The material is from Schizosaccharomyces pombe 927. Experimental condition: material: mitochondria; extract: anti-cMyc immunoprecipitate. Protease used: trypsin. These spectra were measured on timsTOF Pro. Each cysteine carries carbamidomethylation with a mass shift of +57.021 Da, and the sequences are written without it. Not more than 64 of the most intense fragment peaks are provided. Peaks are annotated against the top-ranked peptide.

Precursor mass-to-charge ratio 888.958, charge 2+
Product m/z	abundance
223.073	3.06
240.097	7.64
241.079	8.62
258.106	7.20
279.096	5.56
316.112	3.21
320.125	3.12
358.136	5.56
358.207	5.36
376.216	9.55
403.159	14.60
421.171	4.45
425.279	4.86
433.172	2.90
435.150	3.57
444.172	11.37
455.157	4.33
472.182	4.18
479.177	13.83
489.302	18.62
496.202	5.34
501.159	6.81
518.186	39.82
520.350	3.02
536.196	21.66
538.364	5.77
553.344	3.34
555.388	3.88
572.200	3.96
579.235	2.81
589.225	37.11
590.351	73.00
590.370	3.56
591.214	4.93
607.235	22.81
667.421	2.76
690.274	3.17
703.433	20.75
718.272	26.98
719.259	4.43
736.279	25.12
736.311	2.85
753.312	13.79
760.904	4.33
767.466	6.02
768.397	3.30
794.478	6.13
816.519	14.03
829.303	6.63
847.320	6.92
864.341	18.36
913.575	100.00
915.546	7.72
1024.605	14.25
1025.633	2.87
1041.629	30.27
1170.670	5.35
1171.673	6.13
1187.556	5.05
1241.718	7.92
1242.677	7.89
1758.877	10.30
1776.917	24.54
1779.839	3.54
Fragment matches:
b2-H2O	240.097
b2-NH3	241.079
b2	258.106
int(YD)	279.096
int(DAE)	316.112
y3-H2O	358.207
y3	376.216
b3-H2O	403.159
b3	421.171
int(PLIT)	425.279
int(DAEQ)	444.172
int(YDAE)	479.177
y4	489.302
b4-H2O	518.186
b4	536.196
b5-H2O	589.225
y5	590.351
b5	607.235
y6	703.433
b6-H2O	718.272
b6-NH3	719.259
b6	736.279
y7	816.519
b7	864.341
y8	913.575
y9-NH3	1024.605
y9	1041.629
y10	1170.670
y10 M+1	1171.673
b10	1187.556
y11	1241.718
Peptide: EQYDAEQPLITLQTK [high]
Mods: none
Matched intensity: 76%
Bonds covered: 11 of 14
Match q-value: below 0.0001
Source protein: Mitochondrial fission 1 protein (fis1, Q9USZ8)
Observed mass: 1775.901 Da